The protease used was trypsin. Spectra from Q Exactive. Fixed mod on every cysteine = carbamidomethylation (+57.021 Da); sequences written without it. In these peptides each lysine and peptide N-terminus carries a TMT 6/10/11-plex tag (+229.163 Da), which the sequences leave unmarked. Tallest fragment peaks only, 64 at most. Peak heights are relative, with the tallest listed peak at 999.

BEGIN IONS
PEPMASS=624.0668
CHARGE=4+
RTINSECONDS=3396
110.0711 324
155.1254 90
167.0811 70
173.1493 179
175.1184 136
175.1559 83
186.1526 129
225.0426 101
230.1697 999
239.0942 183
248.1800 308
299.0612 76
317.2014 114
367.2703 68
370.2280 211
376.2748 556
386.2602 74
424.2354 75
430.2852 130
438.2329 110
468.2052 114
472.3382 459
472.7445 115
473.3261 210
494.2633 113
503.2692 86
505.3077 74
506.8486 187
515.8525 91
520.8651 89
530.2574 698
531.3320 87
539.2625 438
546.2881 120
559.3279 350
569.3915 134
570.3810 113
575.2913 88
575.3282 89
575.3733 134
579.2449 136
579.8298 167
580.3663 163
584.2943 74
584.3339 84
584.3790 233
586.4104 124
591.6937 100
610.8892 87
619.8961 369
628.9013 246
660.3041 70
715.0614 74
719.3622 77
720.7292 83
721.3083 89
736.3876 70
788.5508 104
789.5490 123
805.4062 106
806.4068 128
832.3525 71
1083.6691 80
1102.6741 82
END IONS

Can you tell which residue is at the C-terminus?
K, that is, lysine.

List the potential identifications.
SLECRS[+79.9663]DPES[+79.9663]PIKK
Confidence: confident, 99%

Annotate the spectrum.
y1 at 376.2748, y2++ at 367.2703, y4++ at 472.3382, b1 at 317.2014, b2 at 430.2852, b3 at 559.3279, b4 at 719.3622, b5++ at 438.2329, b7++ at 579.2449, y5-H3PO4++ at 506.8486, y7-H3PO4++ at 619.8961, b6-H3PO4++ at 472.7445, b7-H3PO4++ at 530.2574, a3 at 531.3320, intact tag at 230.1697